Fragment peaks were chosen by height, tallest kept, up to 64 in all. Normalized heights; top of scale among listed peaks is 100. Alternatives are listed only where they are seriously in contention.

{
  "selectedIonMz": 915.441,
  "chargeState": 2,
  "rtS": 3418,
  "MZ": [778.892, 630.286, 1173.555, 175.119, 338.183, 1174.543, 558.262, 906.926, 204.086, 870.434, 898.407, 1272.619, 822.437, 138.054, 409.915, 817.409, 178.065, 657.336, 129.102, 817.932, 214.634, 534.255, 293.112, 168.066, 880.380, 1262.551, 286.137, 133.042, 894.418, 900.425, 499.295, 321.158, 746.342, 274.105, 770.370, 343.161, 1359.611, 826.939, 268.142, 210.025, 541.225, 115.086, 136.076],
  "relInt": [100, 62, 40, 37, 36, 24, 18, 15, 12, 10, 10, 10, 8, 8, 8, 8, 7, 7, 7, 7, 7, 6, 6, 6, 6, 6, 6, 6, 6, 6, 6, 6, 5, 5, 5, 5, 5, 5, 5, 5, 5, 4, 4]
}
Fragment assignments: [(175.12, "y1"), (499.30, "y5"), (817.41, "y8"), (1173.56, "y11"), (1272.62, "y12"), (778.89, "y15^2"), (274.11, "b3"), (558.26, "b6"), (657.34, "b7"), (770.37, "y15-NH3^2"), (534.26, "b11-NH3^2"), (906.93, "prec-NH3^2"), (133.04, "imm. C(cam)")]
Suggested sequence: TGDAGRVPVC(cam)ASC(cam)GGPIR
Confidence: 90%
Theoretical neutral mass: 1828.8672 Da | Backbone bonds with an ion: 6 of 17 | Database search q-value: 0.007

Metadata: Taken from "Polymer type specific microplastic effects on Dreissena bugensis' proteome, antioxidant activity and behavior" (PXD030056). Organism of origin: Dreissena rostriformis bugensis. Recorded for this sample: material: digestive gland. Protease used: trypsin. Tandem mass spectra were obtained on Q Exactive HF-X.